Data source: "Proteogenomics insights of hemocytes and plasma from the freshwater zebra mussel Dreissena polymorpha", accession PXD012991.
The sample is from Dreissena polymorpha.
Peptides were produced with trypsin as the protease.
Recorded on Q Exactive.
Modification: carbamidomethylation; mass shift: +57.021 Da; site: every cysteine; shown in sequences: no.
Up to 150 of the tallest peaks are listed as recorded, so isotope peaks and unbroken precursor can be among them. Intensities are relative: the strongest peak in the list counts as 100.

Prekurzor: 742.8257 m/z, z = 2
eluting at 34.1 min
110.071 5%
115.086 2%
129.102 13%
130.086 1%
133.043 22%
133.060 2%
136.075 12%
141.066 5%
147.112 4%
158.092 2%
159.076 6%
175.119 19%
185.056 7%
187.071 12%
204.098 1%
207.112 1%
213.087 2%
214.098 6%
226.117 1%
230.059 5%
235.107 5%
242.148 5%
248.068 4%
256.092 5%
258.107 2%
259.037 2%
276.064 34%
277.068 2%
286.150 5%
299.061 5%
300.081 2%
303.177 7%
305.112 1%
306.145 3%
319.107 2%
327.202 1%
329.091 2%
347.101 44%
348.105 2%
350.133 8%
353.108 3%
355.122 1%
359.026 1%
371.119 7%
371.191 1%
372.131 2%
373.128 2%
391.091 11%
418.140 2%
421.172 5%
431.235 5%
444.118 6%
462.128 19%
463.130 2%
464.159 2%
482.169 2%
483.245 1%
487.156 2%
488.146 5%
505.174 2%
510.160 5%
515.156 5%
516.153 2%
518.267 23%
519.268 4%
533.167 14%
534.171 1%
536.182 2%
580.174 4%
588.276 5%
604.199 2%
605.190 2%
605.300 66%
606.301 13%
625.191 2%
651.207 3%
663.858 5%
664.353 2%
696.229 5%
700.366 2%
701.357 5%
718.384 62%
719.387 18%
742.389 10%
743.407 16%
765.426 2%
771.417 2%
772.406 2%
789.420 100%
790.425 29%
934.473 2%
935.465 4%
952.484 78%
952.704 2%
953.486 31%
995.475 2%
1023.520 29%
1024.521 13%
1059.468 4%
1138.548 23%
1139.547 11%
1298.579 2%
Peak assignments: 175.119 y1+, 303.177 y2+, 431.235 y3+, 518.267 y4+, 605.300 y5+, 718.384 y6+, 789.420 y7+, 952.484 y8+, 1023.520 y9+, 1138.548 y10+, 1298.579 y11+, 187.071 b2+, 347.101 b3+, 462.128 b4+, 533.167 b5+, 696.229 b6+, 158.092 y1-NH3+, 286.150 y2-NH3+, 588.276 y5-NH3+, 701.357 y6-NH3+, 771.417 y7-H2O+, 934.473 y8-H2O+, 935.465 y8-NH3+, 329.091 b3-H2O+, 444.118 b4-H2O+, 515.156 b5-H2O+, 159.076 a2+, 319.107 a3+, 505.174 a5+, 207.112 int(AY-CO), 235.107 int(AY), 248.068 int(DC-CO), 276.064 int(DC), 306.145 int(AYA), 350.133 int(DAY), 391.091 int(DCD), 421.172 int(DAYA), 133.043 immonium C(cam), 136.075 immonium Y, 277.068 int(DC) isotope, 348.105 b3+ isotope, 463.130 b4+ isotope, 519.268 y4+ isotope, 534.171 b5+ isotope, 606.301 y5+ isotope, 719.387 y6+ isotope, 790.425 y7+ isotope, 953.486 y8+ isotope, 1024.521 y9+ isotope, 1139.547 y10+ isotope
Top hit: ADCDAYALSSQQR
Confidence in the match: 0.99
Next best: none
Formula: C59H93N19O24S
Monoisotopic mass: 1483.6362 Da
Share of listed intensity explained: 81%
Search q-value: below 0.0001
Source protein: Mitochondrial 3-ketoacyl-coa thiolase (DPMN_008950, A0A9D4N0A8)
Organism: Dreissena polymorpha